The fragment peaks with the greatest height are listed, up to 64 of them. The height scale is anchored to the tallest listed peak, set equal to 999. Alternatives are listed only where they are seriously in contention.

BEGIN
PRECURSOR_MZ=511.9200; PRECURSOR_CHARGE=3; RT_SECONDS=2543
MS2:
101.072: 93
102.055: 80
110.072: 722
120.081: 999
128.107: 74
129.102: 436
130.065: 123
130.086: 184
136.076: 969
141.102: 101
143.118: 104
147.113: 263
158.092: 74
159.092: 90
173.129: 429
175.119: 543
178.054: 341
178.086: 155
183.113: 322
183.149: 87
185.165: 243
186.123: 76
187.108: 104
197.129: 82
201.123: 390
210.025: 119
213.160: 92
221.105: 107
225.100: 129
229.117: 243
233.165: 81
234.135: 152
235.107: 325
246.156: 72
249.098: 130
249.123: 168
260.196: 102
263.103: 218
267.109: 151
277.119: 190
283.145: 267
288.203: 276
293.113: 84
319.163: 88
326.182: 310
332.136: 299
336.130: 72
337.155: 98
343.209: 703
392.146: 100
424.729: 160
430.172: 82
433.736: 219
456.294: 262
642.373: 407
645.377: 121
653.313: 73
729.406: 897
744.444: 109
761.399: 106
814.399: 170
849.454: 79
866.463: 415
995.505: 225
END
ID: LDFYQ(deam)HSWLPAR (0.99)
Modifications: deamidation on Q5; Molecular formula: C73H100N18O19; Mass error: -2.0 ppm; Explained intensity: 58%; Source protein: MYG1 exonuclease (MYG1, Q9HB07); Protein positions: 232-243; Taxon: Homo sapiens; Neutral mass: 1532.738 Da; Residues the ladder does not order: L1-D2, F3-Y4
Interpreted peaks:
- 110.07: immonium H
- 120.08: immonium F
- 136.08: immonium Y
- 158.09: y1-NH3
- 159.09: immonium W
- 175.12: y1
- 201.12: a2
- 225.10: internal HS
- 229.12: b2
- 235.11: internal DF-CO
- 246.16: y2
- 263.10: internal DF
- 267.11: internal Q(deam)H
- 293.11: internal YQ(deam)
- 326.18: y3-NH3
- 343.21: y3
- 424.73: y7-H2O^2+
- 430.17: internal YQ(deam)H
- 433.74: y7^2+
- 456.29: y4
- 642.37: y5
- 729.41: y6
- 866.46: y7
- 995.51: y8

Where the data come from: Source species: Homo sapiens. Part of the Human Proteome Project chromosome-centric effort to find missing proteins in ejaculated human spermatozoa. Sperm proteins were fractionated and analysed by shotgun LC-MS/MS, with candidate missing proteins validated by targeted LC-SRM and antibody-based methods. Enzyme: trypsin. Note that fragmentation was by HCD.